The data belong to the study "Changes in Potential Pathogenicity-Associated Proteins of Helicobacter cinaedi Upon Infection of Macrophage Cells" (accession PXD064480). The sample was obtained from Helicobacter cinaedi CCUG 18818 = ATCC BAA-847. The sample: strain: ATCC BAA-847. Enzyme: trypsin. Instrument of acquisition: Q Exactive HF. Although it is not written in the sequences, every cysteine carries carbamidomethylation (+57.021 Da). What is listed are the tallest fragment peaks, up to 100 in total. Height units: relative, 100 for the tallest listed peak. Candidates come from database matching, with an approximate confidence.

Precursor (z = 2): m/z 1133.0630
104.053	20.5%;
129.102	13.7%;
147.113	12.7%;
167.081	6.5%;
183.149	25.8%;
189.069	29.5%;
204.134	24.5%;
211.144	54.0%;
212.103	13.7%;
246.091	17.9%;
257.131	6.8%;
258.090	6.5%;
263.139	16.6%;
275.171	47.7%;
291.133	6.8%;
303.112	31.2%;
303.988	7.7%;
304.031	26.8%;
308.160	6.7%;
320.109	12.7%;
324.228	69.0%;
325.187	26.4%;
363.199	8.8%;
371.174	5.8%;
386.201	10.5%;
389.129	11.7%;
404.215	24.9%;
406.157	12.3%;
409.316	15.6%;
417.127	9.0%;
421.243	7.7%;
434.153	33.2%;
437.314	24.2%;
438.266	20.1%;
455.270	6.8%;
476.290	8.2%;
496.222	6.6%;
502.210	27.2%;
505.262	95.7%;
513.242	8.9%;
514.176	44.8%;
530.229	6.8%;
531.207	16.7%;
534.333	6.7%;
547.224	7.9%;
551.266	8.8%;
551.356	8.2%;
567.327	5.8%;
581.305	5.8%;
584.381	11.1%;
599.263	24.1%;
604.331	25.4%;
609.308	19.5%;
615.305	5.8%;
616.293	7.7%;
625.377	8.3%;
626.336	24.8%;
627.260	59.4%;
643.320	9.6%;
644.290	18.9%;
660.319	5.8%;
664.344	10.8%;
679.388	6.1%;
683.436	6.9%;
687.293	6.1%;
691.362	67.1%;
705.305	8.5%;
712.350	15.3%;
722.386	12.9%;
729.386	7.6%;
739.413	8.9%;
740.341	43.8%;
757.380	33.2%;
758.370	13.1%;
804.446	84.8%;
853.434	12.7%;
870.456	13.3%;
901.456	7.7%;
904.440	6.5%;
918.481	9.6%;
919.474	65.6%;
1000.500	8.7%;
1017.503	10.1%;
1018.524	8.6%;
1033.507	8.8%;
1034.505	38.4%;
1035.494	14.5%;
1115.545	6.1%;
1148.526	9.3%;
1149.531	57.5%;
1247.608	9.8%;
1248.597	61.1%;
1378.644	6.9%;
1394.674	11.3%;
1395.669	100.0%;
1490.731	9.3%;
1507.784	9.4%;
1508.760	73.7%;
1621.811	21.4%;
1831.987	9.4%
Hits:
1) MGMNPLLLFVDDN[Deamidated]LSVTEAGK (99%)
Mods: deamidation on N13
Monoisotopic mass: 2264.1069 Da
Precursor error: +2.0 ppm
Intensity explained: 71%
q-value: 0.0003
Neutral mass: 2264.111 Da
Residues whose order the peaks leave open: M1-G2
Matched peaks: immonium M (104.053), y1-H2O (129.102), y1 (147.113), internal PL-CO (183.149), b2 (189.069), y2 (204.134), internal PL (211.144), internal NP (212.103), internal MN (246.091), y3 (275.171), internal GMN (303.112), b3 (320.109), internal PLL (324.228), internal NPL (325.187), y4-H2O (386.201), y4 (404.215), a4 (406.157), b4-NH3 (417.127), b4 (434.153), internal PLLL (437.314), y5 (505.262), b5-NH3 (514.176), b5 (531.207), internal PLLLF (584.381), y6 (604.331), y12-NH3(2+) (616.293), b6-NH3 (627.260), b6 (644.290), y7 (691.362), b7-NH3 (740.341), b7 (757.380), y8 (804.446), b8-NH3 (853.434), b8 (870.456), y9-H2O (901.456), y9 (919.474), b9-NH3 (1000.500), y10 (1034.505), y11 (1149.531), y12 (1248.597), y13-NH3 (1378.644), y13 (1395.669), y14-H2O (1490.731), y14 (1508.760)